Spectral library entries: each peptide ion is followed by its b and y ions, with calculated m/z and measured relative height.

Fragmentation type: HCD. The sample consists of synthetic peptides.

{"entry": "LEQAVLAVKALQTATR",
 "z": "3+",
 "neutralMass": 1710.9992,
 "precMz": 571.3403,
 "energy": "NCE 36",
 "MZ": [175.119, 243.134, 276.167, 347.204, 371.193, 442.230, 444.767, 448.251, 494.301, 529.819, 541.298, 576.310, 586.362, 635.896, 671.414, 689.394, 735.444, 760.431, 799.965, 888.526, 987.595, 1058.632, 1171.716, 1270.784, 1341.821],
 "intensity": [8, 32, 3, 6, 17, 10, 32, 18, 14, 24, 4, 30, 37, 15, 22, 46, 11, 100, 6, 84, 48, 48, 26, 6, 1],
 "ion": ["y1", "b2", "y2", "y3", "b3", "b4", "y8^2+", "y4", "y9^2+", "y10^2+", "b5", "y5", "y11^2+", "y12^2+", "y13^2+", "y6", "y14^2+", "y7", "y15^2+", "y8", "y9", "y10", "y11", "y12", "y13"]}

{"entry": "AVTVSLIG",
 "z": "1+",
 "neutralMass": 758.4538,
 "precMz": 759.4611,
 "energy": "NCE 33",
 "MZ": [171.113, 189.123, 272.160, 302.207, 371.229, 458.261, 571.345, 684.429],
 "intensity": [35, 24, 100, 3, 31, 39, 21, 4],
 "ion": ["b2", "y2", "b3", "y3", "b4", "b5", "b6", "b7"]}

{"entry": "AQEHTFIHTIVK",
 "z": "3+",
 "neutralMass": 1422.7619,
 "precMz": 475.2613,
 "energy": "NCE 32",
 "MZ": [147.113, 200.103, 246.181, 299.190, 359.265, 460.313, 466.204, 479.790, 482.735, 533.259, 548.319, 589.801, 597.372, 612.840, 639.336, 714.321, 827.405, 857.524, 958.572],
 "intensity": [100, 33, 32, 15, 13, 29, 5, 5, 18, 27, 16, 9, 28, 9, 5, 17, 18, 11, 11],
 "ion": ["y1", "b2", "y2", "y5^2+", "y3", "y4", "b4", "y8^2+", "b8^2+", "b9^2+", "y9^2+", "b10^2+", "y5", "y10^2+", "b11^2+", "b6", "b7", "y7", "y8"]}

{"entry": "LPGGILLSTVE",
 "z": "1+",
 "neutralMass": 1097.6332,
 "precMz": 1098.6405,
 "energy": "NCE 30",
 "MZ": [325.187, 438.271, 551.355, 664.439, 751.471, 951.587, 985.556],
 "intensity": [69, 100, 99, 37, 6, 9, 6],
 "ion": ["b4", "b5", "b6", "b7", "b8", "b10", "y10"]}

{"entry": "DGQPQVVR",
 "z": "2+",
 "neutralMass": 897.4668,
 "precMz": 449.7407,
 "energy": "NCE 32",
 "MZ": [173.056, 175.119, 274.187, 299.687, 301.114, 373.256, 501.314, 598.367, 726.426],
 "intensity": [14, 9, 7, 18, 6, 7, 8, 100, 1],
 "ion": ["b2", "y1", "y2", "y5^2+", "b3", "y3", "y4", "y5", "y6"]}

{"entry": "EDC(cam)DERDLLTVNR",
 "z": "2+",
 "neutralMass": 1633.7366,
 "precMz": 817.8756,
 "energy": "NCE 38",
 "MZ": [175.119, 245.077, 289.162, 388.230, 405.107, 460.656, 489.278, 493.791, 517.198, 520.134, 558.312, 602.362, 615.826, 649.177, 695.841, 715.446, 753.354, 805.278, 830.473, 920.305, 1033.389, 1146.473, 1247.521, 1346.589, 1460.632],
 "intensity": [72, 7, 15, 14, 8, 1, 35, 30, 2, 2, 100, 25, 3, 3, 60, 44, 10, 5, 29, 21, 13, 8, 6, 4, 5],
 "ion": ["y1", "b2", "y2", "y3", "b3", "b7^2+", "y4", "y8^2+", "b8^2+", "b4", "y9^2+", "y5", "y10^2+", "b5", "y11^2+", "y6", "y12^2+", "b6", "y7", "b7", "b8", "b9", "b10", "b11", "b12"]}

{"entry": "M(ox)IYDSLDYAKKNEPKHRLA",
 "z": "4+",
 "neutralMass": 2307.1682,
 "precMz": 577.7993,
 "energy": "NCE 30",
 "MZ": [248.653, 261.127, 359.240, 361.227, 407.579, 424.190, 431.258, 482.770, 485.612, 496.299, 523.955, 546.817, 561.649, 590.660, 610.865, 626.249, 629.002, 646.383, 683.357, 721.052, 727.915, 785.428, 841.970, 885.487, 943.000, 964.532],
 "intensity": [2, 17, 1, 27, 2, 4, 2, 3, 19, 10, 7, 7, 7, 33, 11, 2, 45, 12, 100, 10, 13, 19, 4, 10, 8, 2],
 "ion": ["y4^2+", "b2", "y3", "y6^2+", "y10^3+", "b3", "y11^3+", "y8^2+", "y12^3+", "y4", "y13^3+", "y9^2+", "y14^3+", "y15^3+", "y10^2+", "b5", "y16^3+", "y11^2+", "y17^3+", "y18^3+", "y12^2+", "y13^2+", "y14^2+", "y15^2+", "y16^2+", "y8"]}

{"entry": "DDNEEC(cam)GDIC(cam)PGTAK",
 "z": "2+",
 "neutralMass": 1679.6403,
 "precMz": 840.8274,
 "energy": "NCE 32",
 "MZ": [147.113, 218.150, 231.061, 319.198, 345.104, 376.219, 473.272, 474.147, 603.189, 633.302, 746.387, 763.220, 861.413, 918.435, 935.268, 1048.352, 1078.466, 1207.508, 1336.551],
 "intensity": [10, 17, 13, 6, 13, 7, 100, 14, 6, 37, 17, 2, 5, 27, 3, 2, 31, 15, 3],
 "ion": ["y1", "y2", "b2", "y3", "b3", "y4", "y5", "b4", "b5", "y6", "y7", "b6", "y8", "y9", "b8", "b9", "y10", "y11", "y12"]}

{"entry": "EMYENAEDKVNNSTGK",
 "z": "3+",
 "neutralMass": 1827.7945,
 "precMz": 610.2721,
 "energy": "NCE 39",
 "MZ": [147.113, 204.134, 261.090, 305.182, 392.214, 424.235, 481.749, 506.257, 546.270, 581.789, 620.300, 638.810, 703.331, 719.368, 784.863, 847.463, 962.490, 1091.533, 1162.570, 1276.613],
 "intensity": [59, 100, 20, 53, 41, 22, 27, 38, 15, 28, 99, 31, 20, 85, 9, 34, 43, 24, 14, 9],
 "ion": ["y1", "y2", "b2", "y3", "y4", "y8^2+", "y9^2+", "y5", "y10^2+", "y11^2+", "y6", "y12^2+", "y13^2+", "y7", "y14^2+", "y8", "y9", "y10", "y11", "y12"]}

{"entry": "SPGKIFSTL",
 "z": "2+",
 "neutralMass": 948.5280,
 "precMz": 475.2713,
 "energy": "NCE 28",
 "MZ": [132.102, 185.092, 233.150, 242.114, 315.684, 320.182, 359.200, 370.208, 409.724, 431.755, 467.250, 483.293, 580.334, 630.361, 708.429, 717.393, 765.451, 818.441, 862.503],
 "intensity": [36, 22, 42, 3, 2, 4, 2, 8, 5, 100, 3, 12, 2, 24, 2, 25, 49, 26, 8],
 "ion": ["y1", "b2", "y2", "b3", "b6^2+", "y3", "b7^2+", "b4", "b8^2+", "y8^2+", "y4", "b5", "y5", "b6", "y6", "b7", "y7", "b8", "y8"]}